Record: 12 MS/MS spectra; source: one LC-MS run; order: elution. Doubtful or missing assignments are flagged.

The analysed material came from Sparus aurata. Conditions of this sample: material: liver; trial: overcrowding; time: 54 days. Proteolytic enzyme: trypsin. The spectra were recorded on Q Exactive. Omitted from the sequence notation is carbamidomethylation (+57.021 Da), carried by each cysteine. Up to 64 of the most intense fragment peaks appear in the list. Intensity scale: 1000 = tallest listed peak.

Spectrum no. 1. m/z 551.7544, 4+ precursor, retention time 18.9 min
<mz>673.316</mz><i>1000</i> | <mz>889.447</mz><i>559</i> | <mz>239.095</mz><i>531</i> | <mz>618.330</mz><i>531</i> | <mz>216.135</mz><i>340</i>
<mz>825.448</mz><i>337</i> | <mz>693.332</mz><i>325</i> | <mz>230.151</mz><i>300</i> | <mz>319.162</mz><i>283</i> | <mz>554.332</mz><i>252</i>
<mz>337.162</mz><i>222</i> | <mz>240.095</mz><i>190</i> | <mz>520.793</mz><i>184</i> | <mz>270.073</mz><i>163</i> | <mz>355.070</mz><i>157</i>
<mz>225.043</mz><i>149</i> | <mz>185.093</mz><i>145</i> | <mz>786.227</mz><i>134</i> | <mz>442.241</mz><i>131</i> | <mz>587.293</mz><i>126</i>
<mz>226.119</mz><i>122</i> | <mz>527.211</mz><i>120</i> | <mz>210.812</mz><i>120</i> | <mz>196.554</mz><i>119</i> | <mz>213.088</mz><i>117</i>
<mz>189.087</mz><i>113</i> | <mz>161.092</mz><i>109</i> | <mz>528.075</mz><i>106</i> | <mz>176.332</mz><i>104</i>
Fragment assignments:
270.073	b3-NH3
319.162	y3
337.162	y7^2
527.211	int PAADGD
587.293	y12^2
673.316	y7
693.332	y14^2
Call: NGDSSETKPDAAETKPAADGDK
P(correct): 60%
Lower-ranked matches: none of these, 40%
Precursor neutral mass: 2202.988 Da

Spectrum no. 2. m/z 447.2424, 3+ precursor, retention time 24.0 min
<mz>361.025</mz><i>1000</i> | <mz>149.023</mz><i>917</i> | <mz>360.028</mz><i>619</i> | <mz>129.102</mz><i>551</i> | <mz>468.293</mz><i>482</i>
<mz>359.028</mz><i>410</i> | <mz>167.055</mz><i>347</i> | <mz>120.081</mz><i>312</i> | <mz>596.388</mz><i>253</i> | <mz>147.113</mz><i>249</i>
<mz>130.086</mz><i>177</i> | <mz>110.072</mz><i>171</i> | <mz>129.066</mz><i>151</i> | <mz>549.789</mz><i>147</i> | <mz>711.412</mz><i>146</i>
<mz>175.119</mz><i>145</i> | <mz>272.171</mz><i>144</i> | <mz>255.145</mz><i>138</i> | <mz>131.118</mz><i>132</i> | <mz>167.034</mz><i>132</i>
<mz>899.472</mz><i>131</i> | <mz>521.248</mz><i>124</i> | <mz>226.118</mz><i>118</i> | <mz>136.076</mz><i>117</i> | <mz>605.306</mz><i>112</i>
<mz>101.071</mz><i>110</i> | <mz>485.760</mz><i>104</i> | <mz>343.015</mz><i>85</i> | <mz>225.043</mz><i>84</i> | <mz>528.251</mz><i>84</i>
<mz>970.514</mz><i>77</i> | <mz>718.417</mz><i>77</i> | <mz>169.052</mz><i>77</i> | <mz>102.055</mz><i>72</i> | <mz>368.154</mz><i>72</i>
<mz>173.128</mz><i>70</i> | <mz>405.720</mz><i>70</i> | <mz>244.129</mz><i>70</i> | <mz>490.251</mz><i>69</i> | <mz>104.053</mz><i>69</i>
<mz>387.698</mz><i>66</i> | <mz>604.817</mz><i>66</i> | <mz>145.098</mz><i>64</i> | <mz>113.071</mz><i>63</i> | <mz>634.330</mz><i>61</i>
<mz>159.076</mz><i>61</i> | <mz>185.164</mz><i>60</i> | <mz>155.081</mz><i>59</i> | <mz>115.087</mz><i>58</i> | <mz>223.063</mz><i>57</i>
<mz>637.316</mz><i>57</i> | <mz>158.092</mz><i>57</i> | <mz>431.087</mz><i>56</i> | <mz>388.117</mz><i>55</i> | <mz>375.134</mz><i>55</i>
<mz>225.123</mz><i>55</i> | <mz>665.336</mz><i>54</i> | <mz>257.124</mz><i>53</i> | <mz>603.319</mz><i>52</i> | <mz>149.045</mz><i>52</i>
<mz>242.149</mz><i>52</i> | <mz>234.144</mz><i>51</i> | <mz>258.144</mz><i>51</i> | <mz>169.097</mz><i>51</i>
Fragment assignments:
101.071	Imm-Q
104.053	Imm-M
158.092	y1-NH3
175.119	y1
225.123	b2-NH3
242.149	b2
255.145	y2-NH3
257.124	int QGA
272.171	y2
375.134	int AGMD
468.293	y4
485.760	y9^2
549.789	y11^2
596.388	y5
604.817	y12-H2O^2
605.306	y12-NH3^2
711.412	y6
899.472	y8
970.514	y9
Call: IQGAAGMDKPVPR
P(correct): 99%
Precursor neutral mass: 1338.705 Da

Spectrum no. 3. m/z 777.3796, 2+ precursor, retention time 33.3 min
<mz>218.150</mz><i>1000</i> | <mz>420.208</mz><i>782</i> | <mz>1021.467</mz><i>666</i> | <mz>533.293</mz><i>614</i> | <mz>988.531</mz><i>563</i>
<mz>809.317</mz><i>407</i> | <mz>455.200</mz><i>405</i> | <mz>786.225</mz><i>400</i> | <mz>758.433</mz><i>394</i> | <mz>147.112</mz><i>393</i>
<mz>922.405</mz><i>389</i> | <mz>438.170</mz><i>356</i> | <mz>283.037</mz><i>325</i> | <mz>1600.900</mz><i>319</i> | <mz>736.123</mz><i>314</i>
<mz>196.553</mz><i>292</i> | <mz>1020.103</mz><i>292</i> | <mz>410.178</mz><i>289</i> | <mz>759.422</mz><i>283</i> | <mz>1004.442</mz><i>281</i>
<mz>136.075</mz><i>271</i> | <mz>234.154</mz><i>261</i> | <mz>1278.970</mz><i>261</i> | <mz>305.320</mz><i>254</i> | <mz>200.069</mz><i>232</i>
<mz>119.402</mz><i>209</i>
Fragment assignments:
147.112	y1
218.150	y2
410.178	a4
420.208	y4
438.170	b4
533.293	y5
809.317	b7
922.405	b8
988.531	y9
1004.442	b9-NH3
1021.467	b9
Call: ADNHQENLVLSDAK
P(correct): 99%
Precursor neutral mass: 1552.745 Da

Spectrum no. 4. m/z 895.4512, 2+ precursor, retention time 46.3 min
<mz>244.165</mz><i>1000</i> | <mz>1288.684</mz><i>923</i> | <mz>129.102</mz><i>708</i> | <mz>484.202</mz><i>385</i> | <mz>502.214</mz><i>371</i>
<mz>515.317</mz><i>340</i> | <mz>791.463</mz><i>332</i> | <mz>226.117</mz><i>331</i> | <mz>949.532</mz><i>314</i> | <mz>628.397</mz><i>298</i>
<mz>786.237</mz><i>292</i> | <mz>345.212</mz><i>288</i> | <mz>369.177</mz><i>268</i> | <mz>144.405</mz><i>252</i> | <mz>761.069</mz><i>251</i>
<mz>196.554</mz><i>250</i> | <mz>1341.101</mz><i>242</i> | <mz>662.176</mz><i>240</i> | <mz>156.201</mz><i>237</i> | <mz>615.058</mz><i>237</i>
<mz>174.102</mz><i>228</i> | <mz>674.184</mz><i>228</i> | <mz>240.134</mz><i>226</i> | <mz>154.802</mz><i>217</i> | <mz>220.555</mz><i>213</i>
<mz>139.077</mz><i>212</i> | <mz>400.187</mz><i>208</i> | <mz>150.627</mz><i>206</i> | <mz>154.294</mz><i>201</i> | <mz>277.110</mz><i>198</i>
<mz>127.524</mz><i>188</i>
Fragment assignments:
129.102	y1-H2O
226.117	int PQ
240.134	b2-H2O
244.165	y2
345.212	y3
369.177	b3-H2O
484.202	b4-H2O
502.214	b4
515.317	y5
628.397	y6
791.463	y7
949.532	y9
1288.684	y12
Call: EKEDPQNGTYIGLTPK
P(correct): 90%
Precursor neutral mass: 1788.888 Da

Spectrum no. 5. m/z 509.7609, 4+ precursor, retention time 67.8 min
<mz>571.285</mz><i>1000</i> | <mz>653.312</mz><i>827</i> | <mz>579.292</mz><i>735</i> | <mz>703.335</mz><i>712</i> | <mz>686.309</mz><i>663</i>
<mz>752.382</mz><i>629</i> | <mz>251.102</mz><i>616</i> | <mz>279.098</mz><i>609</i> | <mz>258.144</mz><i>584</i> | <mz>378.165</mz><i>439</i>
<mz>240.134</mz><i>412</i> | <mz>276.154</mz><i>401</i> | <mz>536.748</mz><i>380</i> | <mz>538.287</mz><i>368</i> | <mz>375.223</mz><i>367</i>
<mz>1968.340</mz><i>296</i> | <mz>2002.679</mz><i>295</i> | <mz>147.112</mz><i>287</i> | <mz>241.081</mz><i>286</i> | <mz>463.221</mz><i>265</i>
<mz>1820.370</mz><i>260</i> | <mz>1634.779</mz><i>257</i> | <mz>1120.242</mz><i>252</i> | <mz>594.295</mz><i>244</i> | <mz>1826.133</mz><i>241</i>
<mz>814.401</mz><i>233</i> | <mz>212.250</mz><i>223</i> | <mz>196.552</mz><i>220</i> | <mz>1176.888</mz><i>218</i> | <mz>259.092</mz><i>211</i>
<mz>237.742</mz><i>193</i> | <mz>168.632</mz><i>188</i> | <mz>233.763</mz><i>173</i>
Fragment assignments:
147.112	y1
241.081	int EE-H2O
251.102	int DY-CO
258.144	y2-H2O
259.092	int EE
276.154	y2
279.098	int DY
375.223	y3
378.165	int VDY
463.221	b8-H2O^2
536.748	b9^2
538.287	y4
571.285	b5
653.312	y5
686.309	b6
752.382	y6
814.401	b7
Call: LRGEDDKEELVVDYVEK
P(correct): 99%
Precursor neutral mass: 2035.014 Da

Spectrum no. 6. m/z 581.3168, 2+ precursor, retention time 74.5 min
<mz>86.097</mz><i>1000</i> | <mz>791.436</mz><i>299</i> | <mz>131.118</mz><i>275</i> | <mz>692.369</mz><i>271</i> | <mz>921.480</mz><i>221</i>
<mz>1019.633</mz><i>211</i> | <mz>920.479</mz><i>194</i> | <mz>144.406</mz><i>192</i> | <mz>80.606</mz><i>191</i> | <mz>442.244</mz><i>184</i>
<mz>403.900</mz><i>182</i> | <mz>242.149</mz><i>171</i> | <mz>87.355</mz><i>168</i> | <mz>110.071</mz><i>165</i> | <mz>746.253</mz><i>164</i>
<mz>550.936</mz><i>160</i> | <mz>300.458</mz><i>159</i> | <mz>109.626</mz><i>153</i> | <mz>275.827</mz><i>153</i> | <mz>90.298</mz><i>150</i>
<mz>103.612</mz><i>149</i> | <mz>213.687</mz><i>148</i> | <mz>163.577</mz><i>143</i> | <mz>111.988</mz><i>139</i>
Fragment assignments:
86.097	Imm-L/I
242.149	b2
692.369	y6
791.436	y7
920.479	y8
921.480	y8+i
Call: LQEVFGEAIR
P(correct): 90%
Precursor neutral mass: 1160.619 Da

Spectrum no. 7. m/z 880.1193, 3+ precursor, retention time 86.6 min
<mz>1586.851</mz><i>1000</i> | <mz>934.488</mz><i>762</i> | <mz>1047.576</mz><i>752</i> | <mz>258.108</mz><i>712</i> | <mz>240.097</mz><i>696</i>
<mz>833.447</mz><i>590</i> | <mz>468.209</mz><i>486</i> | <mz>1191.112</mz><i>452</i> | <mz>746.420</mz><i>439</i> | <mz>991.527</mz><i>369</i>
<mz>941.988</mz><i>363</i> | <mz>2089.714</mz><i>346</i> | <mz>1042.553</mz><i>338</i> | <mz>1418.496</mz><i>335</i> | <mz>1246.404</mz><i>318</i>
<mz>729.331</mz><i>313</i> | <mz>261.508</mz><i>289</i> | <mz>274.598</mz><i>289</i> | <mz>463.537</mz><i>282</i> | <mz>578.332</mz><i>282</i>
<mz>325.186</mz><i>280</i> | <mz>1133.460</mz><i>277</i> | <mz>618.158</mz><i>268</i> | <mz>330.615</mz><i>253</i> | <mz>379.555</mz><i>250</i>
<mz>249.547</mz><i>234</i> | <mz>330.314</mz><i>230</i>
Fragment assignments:
240.097	b2-H2O
258.108	b2
468.209	b4-H2O
746.420	y6
833.447	y7
934.488	y8
1047.576	y9
1191.112	y23^2
1586.851	y15
Call: EQLDATVGTHPGSAQVLTSLTQTQR
P(correct): 90%
Precursor neutral mass: 2637.336 Da

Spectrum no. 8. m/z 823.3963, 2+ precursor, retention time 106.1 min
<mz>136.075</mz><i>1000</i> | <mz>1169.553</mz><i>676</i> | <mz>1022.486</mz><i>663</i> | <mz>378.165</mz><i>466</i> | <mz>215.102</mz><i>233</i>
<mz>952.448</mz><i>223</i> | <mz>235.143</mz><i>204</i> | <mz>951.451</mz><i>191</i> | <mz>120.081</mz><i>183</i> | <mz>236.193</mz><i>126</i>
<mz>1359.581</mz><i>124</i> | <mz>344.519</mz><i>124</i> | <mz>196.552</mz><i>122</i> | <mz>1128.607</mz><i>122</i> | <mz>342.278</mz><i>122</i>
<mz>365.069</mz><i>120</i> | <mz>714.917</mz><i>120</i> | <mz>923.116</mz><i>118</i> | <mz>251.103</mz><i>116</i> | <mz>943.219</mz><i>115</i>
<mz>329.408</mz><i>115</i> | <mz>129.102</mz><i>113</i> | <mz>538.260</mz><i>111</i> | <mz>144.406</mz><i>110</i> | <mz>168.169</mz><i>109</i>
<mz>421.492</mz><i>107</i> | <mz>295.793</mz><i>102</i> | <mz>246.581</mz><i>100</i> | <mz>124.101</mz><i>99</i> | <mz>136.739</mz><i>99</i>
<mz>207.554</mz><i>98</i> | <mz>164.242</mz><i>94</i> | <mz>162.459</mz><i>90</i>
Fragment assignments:
120.081	Imm-F
136.075	Imm-Y
215.102	b2
378.165	b3
538.260	y4
951.451	y8
952.448	y8+i
1022.486	y9
1169.553	y10
Call: VDYVFAENGLEAYR
P(correct): 90%
Precursor neutral mass: 1644.778 Da

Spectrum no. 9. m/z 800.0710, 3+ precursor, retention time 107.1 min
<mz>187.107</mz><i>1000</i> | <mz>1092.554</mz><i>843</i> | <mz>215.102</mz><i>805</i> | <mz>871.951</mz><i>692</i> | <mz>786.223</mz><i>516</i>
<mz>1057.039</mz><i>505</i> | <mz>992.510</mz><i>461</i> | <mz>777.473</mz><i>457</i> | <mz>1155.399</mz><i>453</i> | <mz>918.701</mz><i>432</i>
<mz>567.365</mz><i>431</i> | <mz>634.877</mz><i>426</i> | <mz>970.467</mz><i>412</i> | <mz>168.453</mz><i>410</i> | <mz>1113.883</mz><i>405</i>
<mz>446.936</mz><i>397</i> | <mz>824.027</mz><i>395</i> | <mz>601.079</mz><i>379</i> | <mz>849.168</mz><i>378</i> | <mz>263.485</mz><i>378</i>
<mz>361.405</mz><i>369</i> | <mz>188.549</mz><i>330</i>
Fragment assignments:
187.107	a2
215.102	b2
871.951	b16^2
992.510	y17^2
1057.039	y18^2
1092.554	y19^2
Call: DVAEEIGSYRPVIEALHEQSR
P(correct): 60%
Lower-ranked matches: none of these, 40%
Precursor neutral mass: 2397.191 Da

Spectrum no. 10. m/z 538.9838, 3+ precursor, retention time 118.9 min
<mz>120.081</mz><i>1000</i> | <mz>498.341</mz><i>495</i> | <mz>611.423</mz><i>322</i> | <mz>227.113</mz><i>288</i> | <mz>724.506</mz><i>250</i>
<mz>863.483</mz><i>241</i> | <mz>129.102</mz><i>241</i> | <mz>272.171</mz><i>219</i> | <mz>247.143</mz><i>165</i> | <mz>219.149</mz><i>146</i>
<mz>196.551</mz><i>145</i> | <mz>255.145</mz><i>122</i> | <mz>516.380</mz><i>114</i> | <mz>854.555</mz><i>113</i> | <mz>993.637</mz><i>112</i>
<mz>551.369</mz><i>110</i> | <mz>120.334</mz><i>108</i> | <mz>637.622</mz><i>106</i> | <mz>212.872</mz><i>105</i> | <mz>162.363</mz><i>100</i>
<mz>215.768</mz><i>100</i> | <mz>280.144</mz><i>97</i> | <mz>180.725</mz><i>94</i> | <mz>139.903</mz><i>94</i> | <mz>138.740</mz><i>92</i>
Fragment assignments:
120.081	Imm-F
255.145	y2-NH3
272.171	y2
280.144	b5-NH3^2
498.341	y4
611.423	y5
724.506	y6
Call: KDFGKWELILLPR
P(correct): 90%
Precursor neutral mass: 1613.930 Da

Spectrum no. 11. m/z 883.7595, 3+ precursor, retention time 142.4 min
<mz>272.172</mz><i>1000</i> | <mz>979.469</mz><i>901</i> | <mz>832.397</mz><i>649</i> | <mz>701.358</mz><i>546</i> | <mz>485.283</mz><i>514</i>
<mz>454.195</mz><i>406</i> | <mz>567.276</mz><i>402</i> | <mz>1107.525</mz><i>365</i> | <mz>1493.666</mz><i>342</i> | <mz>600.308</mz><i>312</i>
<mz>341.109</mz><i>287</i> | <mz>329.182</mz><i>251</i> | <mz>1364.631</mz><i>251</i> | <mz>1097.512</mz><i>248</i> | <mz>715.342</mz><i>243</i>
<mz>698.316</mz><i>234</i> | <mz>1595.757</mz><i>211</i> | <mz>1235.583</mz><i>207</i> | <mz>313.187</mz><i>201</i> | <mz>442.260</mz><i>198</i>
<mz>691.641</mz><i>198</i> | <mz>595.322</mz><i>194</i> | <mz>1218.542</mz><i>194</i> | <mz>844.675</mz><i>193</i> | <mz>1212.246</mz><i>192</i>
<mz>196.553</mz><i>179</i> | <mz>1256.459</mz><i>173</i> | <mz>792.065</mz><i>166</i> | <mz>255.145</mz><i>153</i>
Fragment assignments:
255.145	y2-NH3
272.172	y2
329.182	int INT
341.109	b4-NH3
454.195	b5-NH3
485.283	y4
567.276	b6-NH3
600.308	y5
698.316	b7-NH3
701.358	y6
715.342	b7
832.397	y7
979.469	y8
1107.525	y9
1235.583	y10
1364.631	y11
1493.666	y12
Call: QGGDLLMINTLEEQQFMTDNVPR
P(correct): 99%
Precursor neutral mass: 2648.257 Da

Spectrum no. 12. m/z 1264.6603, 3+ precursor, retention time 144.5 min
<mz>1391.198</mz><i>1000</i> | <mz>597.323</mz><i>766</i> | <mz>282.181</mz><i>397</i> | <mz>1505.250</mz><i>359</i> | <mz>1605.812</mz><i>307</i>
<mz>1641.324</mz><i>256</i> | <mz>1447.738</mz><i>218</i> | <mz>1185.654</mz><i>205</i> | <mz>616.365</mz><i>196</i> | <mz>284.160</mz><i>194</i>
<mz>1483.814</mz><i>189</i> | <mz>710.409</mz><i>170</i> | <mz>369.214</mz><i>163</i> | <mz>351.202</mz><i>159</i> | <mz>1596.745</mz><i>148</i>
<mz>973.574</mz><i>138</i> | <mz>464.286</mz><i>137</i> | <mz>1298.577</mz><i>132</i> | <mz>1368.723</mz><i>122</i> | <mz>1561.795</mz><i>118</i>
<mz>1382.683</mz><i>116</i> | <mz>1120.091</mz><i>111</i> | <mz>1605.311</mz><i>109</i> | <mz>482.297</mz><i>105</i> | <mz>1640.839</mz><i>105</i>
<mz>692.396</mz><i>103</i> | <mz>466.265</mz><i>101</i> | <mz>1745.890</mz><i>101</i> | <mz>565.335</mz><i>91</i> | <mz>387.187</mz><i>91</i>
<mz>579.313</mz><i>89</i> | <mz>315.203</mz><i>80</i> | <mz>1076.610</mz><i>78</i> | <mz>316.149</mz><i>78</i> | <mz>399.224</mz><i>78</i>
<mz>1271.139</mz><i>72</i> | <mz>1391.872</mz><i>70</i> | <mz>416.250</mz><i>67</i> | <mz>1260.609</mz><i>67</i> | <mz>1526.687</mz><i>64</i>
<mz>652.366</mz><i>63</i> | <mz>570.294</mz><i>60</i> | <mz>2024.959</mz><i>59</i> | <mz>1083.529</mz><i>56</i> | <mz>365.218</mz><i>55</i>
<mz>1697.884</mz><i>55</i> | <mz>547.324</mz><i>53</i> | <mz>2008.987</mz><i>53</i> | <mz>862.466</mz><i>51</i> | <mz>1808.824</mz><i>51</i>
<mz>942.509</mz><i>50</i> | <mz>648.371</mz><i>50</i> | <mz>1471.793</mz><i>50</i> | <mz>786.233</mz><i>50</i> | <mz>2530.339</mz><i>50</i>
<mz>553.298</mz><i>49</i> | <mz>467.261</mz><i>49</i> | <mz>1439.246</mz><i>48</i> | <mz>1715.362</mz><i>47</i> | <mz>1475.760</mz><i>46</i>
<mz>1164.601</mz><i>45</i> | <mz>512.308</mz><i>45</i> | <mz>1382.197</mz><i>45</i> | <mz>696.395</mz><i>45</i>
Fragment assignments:
282.181	int PIA
284.160	b3-H2O
315.203	y3
316.149	int SID
369.214	int PIAS
387.187	int ASID
399.224	b4
416.250	y4
482.297	int PIASI
512.308	b5
565.335	b6-H2O
570.294	int PDMLI
597.323	int PIASID
616.365	y6
652.366	b7-H2O
973.574	y9
1120.091	y21^2
1185.654	y11
1382.197	y26-H2O^2
1382.683	y26-NH3^2
1391.198	y26^2
1447.738	y27^2
1483.814	y14
1505.250	y28^2
1561.795	y29^2
1605.311	y30^2
1605.812	y30^2+i
1640.839	y31^2
1745.890	y33^2
Call: TTVPIASIDIPSGWDVEQGRADGLQPDMLISLTAPK
P(correct): 90%
Precursor neutral mass: 3790.959 Da